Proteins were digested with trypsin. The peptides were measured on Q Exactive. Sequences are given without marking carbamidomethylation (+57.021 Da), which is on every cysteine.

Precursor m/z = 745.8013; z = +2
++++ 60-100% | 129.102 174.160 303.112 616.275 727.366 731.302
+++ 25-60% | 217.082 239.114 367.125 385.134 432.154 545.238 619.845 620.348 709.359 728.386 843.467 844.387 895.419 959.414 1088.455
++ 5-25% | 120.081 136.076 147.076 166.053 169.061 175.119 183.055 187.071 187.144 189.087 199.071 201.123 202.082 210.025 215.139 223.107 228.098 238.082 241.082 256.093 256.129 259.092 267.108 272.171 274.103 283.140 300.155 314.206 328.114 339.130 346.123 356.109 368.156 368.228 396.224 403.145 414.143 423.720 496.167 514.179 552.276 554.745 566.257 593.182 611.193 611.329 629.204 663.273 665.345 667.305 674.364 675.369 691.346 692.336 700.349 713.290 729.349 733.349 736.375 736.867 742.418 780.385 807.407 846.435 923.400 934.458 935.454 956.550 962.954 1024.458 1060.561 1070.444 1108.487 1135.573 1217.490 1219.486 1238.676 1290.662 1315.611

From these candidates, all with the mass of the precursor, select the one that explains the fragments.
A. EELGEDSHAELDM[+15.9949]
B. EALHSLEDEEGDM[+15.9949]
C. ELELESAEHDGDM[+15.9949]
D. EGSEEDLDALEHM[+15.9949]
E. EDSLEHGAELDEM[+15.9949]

Pick D, EGSEEDLDALEHM[+15.9949].

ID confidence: 99%
Annotated peaks:
166.05: y1
169.06: b2-H2O
187.07: b2
239.11: y2-CH4SO
256.09: b3-H2O
274.10: b3
300.16: int LDA
303.11: y2
328.11: int SEE-H2O
346.12: int SEE
368.16: y3-CH4SO
385.13: b4-H2O
403.15: b4
414.14: y3-H2O
432.15: y3
514.18: b5-H2O
545.24: y4
552.28: y5-CH4SO
616.28: y5
629.20: b6-H2O
663.27: b12 2+
667.31: y6-CH4SO
713.29: y6-H2O
731.30: y6
780.39: y7-CH4SO
844.39: y7
895.42: y8-CH4SO
959.41: y8
1024.46: y9-CH4SO
1070.44: y9-H2O
1088.46: y9
1217.49: y10